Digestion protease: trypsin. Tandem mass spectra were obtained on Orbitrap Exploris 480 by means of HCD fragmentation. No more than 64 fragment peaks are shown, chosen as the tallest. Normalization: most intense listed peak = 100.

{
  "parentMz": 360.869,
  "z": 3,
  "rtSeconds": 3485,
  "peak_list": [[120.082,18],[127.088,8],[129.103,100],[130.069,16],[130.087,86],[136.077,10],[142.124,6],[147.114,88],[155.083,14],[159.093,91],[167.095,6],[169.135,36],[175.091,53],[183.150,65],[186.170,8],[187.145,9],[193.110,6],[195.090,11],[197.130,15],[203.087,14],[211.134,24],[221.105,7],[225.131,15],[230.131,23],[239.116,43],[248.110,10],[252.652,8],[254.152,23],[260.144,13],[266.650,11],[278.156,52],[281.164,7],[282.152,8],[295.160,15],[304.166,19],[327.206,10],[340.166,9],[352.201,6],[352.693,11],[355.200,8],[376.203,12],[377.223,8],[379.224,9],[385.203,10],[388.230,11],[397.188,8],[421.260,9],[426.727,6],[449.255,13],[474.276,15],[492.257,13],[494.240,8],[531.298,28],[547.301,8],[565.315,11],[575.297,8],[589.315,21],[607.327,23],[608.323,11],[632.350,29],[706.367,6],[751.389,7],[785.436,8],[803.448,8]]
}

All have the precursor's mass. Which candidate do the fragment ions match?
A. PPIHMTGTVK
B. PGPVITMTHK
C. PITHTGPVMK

PITHTGPVMK, choice C. Series b and y, matched ions: 1 for A, 3 for B and 12 for C.

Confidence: very strong
Fragment assignments:
int GP-CO 127.088
y1-H2O 129.103
y1-NH3 130.087
y1 147.114
int GP 155.083
int PV-CO 169.135
a2 183.150
int PV 197.130
int TH-H2O 221.105
b4^2+ 225.131
int TH 239.116
int GPV 254.152
y2-H2O 260.144
b5-H2O^2+ 266.650
y2 278.156
b6-H2O^2+ 295.160
b6^2+ 304.166
int THT 340.166
int ITH 352.201
b7^2+ 352.693
int TGPV 355.200
y7-H2O^2+ 376.203
y3 377.223
int THTG 397.188
a4 421.260
y8-H2O^2+ 426.727
b4 449.255
y4 474.276
y5 531.298
b6-H2O 589.315
b6 607.327
y6 632.350
b8-H2O 785.436
b8 803.448